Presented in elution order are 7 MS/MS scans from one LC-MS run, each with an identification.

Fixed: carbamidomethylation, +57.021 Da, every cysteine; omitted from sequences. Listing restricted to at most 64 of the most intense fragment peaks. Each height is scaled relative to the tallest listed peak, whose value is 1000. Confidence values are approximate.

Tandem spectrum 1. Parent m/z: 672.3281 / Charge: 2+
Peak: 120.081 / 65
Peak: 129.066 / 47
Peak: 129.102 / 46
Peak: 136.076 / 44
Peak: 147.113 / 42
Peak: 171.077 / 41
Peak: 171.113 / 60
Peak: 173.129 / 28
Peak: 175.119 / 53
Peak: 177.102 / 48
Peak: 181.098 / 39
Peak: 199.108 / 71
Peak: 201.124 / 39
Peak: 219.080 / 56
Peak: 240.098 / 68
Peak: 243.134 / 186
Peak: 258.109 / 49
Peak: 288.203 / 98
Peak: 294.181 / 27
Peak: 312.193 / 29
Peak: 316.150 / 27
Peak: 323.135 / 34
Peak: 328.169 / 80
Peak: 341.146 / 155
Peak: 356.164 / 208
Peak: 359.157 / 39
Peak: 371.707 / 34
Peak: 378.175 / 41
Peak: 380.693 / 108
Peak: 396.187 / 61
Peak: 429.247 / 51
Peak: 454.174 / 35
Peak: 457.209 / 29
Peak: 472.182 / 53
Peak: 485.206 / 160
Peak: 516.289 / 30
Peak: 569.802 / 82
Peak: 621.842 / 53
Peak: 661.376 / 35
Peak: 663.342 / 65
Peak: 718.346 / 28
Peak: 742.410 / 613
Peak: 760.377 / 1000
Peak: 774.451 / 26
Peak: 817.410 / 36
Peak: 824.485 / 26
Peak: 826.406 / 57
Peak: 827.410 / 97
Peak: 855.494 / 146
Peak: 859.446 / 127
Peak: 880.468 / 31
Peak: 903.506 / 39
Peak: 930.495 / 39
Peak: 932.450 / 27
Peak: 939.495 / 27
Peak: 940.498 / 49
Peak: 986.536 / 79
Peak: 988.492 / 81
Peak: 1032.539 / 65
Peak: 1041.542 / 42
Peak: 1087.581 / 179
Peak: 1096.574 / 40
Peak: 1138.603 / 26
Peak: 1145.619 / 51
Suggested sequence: [Gln->pyro-Glu]-QMIEVPNCITR
Confidence in the match: very likely
Peak labels: [(175.119, "y1"), (328.169, "a3"), (356.164, "b3"), (380.693, "y6²⁺"), (457.209, "a4"), (485.206, "b4"), (760.377, "y6"), (859.446, "y7"), (988.492, "y8")]
Apparently also in the isolation window: EQTMLPELDLR, 2+, precursor 672.85. Ions: b2 258.109, y2 288.203, b3 359.157, y6 742.410, y7 855.494, y8 986.536, y9 1087.581

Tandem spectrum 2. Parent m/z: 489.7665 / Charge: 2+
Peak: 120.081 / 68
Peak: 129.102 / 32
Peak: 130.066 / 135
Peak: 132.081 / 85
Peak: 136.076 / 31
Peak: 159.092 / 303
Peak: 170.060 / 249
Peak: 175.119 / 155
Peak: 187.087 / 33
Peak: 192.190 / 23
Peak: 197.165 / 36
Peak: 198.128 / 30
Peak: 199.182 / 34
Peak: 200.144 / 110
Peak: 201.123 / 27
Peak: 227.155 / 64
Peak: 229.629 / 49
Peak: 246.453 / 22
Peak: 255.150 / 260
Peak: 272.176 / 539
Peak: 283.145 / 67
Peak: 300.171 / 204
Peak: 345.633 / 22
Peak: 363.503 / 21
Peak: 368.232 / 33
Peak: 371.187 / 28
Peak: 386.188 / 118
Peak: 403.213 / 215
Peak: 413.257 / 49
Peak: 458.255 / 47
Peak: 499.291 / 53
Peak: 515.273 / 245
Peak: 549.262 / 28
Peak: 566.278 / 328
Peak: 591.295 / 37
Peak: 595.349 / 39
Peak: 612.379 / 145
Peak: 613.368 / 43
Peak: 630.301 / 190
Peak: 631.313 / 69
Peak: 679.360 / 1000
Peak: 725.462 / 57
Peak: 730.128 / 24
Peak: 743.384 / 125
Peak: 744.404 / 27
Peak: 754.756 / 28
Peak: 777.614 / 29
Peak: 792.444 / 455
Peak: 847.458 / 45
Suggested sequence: WLLYPMR
Confidence in the match: near certain
Peak labels: [(136.076, "imm. Y"), (159.092, "imm. W"), (175.119, "y1"), (272.176, "a2"), (300.171, "b2"), (386.188, "y3-NH3"), (403.213, "y3"), (413.257, "b3"), (566.278, "y4"), (679.360, "y5"), (792.444, "y6")]
Apparently also in the isolation window: KLEQLLLDGPWR, 3+, precursor 489.95. Ions: y3 458.255, b4 499.291, y4 515.273, y5 630.301, b6 725.462, y6 743.384

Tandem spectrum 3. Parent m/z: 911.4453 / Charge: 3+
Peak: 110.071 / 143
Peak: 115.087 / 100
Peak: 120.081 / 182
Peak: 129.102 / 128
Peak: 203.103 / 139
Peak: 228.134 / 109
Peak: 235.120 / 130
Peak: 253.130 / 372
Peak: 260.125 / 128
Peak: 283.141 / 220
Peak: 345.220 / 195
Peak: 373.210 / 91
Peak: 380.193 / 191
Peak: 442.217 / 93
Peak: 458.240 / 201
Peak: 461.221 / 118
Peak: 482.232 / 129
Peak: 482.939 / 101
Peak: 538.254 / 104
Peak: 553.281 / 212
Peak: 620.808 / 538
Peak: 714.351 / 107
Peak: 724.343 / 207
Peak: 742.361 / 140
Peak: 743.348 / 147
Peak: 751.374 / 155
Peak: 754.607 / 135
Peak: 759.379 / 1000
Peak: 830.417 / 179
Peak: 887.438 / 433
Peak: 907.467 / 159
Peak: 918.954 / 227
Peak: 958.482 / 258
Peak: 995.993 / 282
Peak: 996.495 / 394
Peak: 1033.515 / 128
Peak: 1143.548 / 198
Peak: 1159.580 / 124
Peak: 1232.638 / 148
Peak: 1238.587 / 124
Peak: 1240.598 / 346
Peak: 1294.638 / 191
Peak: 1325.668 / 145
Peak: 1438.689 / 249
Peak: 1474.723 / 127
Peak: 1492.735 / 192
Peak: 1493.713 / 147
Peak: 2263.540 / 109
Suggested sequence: GFPGTPGQPGPPGFPTPGQAGAPGFPGER
Confidence in the match: very likely
Peak labels: [(120.081, "imm. F"), (283.141, "int(PGQ)"), (380.193, "y7²⁺"), (442.217, "b5-H2O"), (458.240, "y4"), (553.281, "int(PGPPGF)"), (620.808, "y13²⁺"), (724.343, "b8-H2O"), (742.361, "b8"), (759.379, "y7"), (830.417, "y8"), (887.438, "y9"), (918.954, "y19²⁺"), (958.482, "y10"), (995.993, "y21²⁺"), (996.495, "y21²⁺ iso1"), (1143.548, "y12"), (1240.598, "y13"), (1294.638, "b14"), (1438.689, "y15"), (1474.723, "b16-H2O"), (1492.735, "b16")]

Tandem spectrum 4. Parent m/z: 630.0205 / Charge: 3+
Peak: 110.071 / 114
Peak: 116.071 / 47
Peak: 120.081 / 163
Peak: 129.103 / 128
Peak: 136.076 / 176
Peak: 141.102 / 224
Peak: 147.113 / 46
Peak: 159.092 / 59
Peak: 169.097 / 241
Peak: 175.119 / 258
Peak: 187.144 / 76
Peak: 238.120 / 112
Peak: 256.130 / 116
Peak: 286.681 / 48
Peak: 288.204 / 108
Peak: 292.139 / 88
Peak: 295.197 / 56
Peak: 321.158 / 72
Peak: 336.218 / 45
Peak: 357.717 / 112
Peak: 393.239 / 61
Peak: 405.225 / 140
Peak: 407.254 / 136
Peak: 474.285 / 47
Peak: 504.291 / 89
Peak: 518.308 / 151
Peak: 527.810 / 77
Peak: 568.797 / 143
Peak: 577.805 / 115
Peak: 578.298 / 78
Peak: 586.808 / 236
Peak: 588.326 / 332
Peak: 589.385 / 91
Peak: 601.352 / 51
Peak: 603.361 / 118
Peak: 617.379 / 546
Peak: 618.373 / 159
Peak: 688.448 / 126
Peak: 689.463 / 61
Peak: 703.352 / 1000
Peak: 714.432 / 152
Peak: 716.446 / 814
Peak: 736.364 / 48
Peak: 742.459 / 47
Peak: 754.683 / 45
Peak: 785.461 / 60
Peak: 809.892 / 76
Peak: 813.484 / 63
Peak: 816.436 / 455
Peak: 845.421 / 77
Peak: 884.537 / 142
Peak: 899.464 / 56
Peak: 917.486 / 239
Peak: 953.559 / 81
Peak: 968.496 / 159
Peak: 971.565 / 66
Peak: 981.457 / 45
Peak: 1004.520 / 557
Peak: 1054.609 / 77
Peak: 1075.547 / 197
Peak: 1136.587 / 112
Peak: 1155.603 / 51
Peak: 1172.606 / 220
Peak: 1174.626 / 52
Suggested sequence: GPHLIVVPASTIDNWLR
Confidence in the match: near certain
Peak labels: [(110.071, "imm. H"), (141.102, "int(PA-CO)"), (159.092, "imm. W"), (169.097, "int(PA)"), (175.119, "y1"), (238.120, "int(PAS-H2O)"), (256.130, "int(PAS)"), (288.204, "y2"), (292.139, "b3"), (405.225, "b4"), (407.254, "b8²⁺"), (474.285, "y3"), (518.308, "b5"), (527.810, "b11-H2O²⁺"), (577.805, "y10-H2O²⁺"), (578.298, "y10-NH3²⁺"), (586.808, "y10²⁺"), (588.326, "y4"), (589.385, "a6"), (617.379, "b6"), (688.448, "a7"), (703.352, "y5"), (716.446, "b7"), (816.436, "y6"), (884.537, "b9"), (899.464, "y7-H2O"), (917.486, "y7"), (953.559, "b10-H2O"), (971.565, "b10"), (1004.520, "y8"), (1054.609, "b11-H2O"), (1075.547, "y9"), (1172.606, "y10")]

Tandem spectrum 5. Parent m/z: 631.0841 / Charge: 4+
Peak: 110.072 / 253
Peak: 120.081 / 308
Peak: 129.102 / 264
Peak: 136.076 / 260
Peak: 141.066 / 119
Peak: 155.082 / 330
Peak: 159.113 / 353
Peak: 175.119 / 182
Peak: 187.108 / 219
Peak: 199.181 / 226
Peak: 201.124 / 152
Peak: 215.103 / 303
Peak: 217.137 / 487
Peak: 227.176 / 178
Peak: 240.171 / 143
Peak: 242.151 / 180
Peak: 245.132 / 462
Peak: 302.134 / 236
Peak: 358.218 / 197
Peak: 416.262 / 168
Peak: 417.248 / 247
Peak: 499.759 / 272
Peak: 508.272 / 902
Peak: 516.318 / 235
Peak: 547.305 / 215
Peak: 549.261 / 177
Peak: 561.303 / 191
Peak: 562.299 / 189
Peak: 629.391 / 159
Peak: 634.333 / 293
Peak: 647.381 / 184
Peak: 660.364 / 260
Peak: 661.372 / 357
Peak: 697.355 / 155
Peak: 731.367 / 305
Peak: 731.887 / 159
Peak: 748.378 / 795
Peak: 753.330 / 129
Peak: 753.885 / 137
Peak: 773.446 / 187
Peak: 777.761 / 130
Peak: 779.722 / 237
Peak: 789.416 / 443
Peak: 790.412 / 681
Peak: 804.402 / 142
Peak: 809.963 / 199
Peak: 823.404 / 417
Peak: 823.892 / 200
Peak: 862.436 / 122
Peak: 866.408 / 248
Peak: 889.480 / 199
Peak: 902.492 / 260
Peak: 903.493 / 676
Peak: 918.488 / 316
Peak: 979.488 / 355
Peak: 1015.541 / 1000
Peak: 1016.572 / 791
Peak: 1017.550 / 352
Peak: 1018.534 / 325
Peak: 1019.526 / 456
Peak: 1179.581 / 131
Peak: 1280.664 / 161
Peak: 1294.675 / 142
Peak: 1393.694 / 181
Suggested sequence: VDSILLTHIGDDNLPGINSMLQR
Confidence in the match: very likely
Peak labels: [(110.072, "imm. H"), (175.119, "y1"), (187.108, "a2"), (215.103, "b2"), (302.134, "b3"), (416.262, "y3"), (499.759, "y9-NH3²⁺"), (508.272, "y9²⁺"), (547.305, "y4"), (634.333, "y5"), (697.355, "b13²⁺"), (748.378, "y6"), (753.885, "b14²⁺"), (918.488, "y8"), (979.488, "b19-NH3²⁺"), (1015.541, "y9"), (1393.694, "b13")]

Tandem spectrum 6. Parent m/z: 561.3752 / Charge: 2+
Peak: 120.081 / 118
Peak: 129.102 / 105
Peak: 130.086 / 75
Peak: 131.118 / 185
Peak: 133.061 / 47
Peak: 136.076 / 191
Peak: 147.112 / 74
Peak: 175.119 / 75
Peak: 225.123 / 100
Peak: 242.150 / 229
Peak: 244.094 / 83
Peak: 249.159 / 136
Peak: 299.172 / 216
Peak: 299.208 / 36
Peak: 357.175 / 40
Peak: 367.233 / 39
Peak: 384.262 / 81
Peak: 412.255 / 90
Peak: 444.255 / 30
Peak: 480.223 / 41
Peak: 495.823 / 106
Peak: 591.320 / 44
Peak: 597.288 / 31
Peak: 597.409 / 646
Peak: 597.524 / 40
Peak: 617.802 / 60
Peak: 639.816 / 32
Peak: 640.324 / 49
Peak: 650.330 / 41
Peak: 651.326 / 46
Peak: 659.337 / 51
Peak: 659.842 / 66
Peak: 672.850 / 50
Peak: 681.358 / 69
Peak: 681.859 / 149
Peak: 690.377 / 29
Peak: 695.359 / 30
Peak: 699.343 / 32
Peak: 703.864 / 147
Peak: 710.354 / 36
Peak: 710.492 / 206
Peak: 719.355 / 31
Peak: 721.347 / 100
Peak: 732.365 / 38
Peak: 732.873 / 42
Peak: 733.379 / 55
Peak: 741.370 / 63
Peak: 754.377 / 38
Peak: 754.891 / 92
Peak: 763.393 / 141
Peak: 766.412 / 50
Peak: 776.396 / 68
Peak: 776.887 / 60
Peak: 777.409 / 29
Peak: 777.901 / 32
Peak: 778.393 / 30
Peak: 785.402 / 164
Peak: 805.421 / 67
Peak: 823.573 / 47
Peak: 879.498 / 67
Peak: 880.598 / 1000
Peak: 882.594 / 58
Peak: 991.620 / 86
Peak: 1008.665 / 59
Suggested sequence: IQGLIPVLLR
Confidence in the match: near certain
Peak labels: [(175.119, "y1"), (225.123, "b2-NH3"), (242.150, "b2"), (299.172, "b3"), (299.208, "y5²⁺"), (384.262, "y3-NH3"), (412.255, "b4"), (597.409, "y5"), (710.492, "y6"), (823.573, "y7"), (880.598, "y8"), (1008.665, "y9")]
Apparently also in the isolation window: HENVIGLLDVFTPAR, 3+, precursor 560.97. Ions: y4 444.255, b4 480.223, b6 650.330, y7 805.421

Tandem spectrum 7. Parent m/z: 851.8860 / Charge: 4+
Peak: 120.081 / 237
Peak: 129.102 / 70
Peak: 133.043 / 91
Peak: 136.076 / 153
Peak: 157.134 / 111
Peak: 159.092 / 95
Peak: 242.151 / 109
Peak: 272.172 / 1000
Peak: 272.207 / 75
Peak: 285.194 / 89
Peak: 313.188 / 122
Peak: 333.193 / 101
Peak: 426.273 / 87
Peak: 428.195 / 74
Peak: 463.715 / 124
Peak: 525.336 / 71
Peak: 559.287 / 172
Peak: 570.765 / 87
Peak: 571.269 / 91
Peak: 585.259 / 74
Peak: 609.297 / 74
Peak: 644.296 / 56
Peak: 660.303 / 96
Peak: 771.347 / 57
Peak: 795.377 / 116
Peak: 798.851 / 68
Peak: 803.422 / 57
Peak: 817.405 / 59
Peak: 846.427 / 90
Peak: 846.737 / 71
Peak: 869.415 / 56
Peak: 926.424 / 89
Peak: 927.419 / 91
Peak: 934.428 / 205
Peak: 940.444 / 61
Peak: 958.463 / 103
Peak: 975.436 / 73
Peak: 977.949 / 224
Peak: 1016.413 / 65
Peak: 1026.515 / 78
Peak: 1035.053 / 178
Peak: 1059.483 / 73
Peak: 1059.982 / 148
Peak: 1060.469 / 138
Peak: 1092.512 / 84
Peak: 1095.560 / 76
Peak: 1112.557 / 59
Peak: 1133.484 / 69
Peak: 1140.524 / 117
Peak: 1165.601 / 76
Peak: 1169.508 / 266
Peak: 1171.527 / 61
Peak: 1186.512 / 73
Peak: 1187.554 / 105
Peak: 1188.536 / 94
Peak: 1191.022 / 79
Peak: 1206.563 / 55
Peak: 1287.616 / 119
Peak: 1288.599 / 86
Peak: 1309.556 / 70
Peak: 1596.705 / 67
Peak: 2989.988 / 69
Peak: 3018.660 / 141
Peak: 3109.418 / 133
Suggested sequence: KHDEVWMVDFYSPWCHPCQVLMPEWK
Confidence in the match: very likely
Peak labels: [(120.081, "imm. F"), (129.102, "y1-H2O"), (133.043, "imm. C(cam)"), (136.076, "imm. Y"), (159.092, "imm. W"), (333.193, "y2"), (463.715, "b7²⁺"), (559.287, "y4"), (570.765, "b9²⁺"), (571.269, "b9²⁺ iso1"), (609.297, "b5"), (644.296, "b10²⁺"), (795.377, "b6"), (803.422, "y6"), (926.424, "b7"), (934.428, "y14²⁺"), (977.949, "y15²⁺"), (1059.483, "y16²⁺"), (1059.982, "y16²⁺ iso1"), (1140.524, "b9"), (1287.616, "y10")]

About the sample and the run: Taxonomy: Mus musculus. Nuclear/cytoplasmic protein kit extraction, sonication, acetone precipitation, trypsin digestion, DTT/IAA; nanoLC (EASY-nLC 1200, 25 cm C18, 90 min gradient) on Orbitrap Exploris 480 with FAIMS (-45/-65 V), DDA top-25 HCD. The sample: material: primary myoblasts; genotype: floxed control (Tnf flox); time: 2 days differentiation; extract: nuclear protein fraction. The digestion used trypsin. For these measurements the instrument was Orbitrap Exploris 480 and fragmentation was done by HCD.